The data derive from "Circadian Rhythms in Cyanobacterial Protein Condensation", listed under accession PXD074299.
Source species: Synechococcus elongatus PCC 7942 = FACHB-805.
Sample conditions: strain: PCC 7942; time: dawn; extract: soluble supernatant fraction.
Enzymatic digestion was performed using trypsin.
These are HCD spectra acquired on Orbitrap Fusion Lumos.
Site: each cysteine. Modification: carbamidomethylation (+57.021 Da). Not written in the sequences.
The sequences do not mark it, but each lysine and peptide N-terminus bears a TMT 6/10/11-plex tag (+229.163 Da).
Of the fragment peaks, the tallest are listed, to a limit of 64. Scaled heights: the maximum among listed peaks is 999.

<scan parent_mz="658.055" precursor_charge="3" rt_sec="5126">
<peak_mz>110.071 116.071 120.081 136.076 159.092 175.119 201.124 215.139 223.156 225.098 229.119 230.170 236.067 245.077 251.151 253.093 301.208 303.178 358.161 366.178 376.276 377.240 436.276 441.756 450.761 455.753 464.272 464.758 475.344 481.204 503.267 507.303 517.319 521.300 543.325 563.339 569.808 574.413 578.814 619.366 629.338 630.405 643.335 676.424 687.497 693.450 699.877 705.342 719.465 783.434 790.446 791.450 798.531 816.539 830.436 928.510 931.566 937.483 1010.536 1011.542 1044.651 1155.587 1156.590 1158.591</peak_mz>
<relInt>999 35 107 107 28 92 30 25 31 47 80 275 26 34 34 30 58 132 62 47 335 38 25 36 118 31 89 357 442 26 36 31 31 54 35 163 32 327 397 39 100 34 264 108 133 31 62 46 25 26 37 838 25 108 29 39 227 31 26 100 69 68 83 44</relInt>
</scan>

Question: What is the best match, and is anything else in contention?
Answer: AYVLDHLDELVVK (0.99)

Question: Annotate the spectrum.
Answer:
* 110.071 = immonium H
* 136.076 = immonium Y
* 201.124 = LD-CO internal
* 223.156 = HL-CO internal
* 225.098 = DH-CO internal
* 229.119 = LD internal
* 230.170 = tag ion
* 245.077 = DE internal
* 251.151 = HL internal
* 253.093 = DH internal
* 301.208 = b1
* 358.161 = LDE internal
* 366.178 = LDH internal
* 376.276 = y1
* 436.276 = a2
* 455.753 = b6-H2O^2+
* 464.272 = b2
* 464.758 = b6^2+
* 475.344 = y2
* 481.204 = DHLD internal
* 521.300 = b7^2+
* 563.339 = b3
* 569.808 = b8-H2O^2+
* 574.413 = y3
* 578.814 = b8^2+
* 643.335 = b9^2+
* 676.424 = b4
* 687.497 = y4
* 699.877 = b10^2+
* 791.450 = b5
* 798.531 = y5-H2O
* 816.539 = y5
* 928.510 = b6
* 931.566 = y6
* 1044.651 = y7

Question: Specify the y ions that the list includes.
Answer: y1, y2, y3, y4, y5, y6 and y7.

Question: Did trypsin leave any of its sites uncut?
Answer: Missed cleavages: none.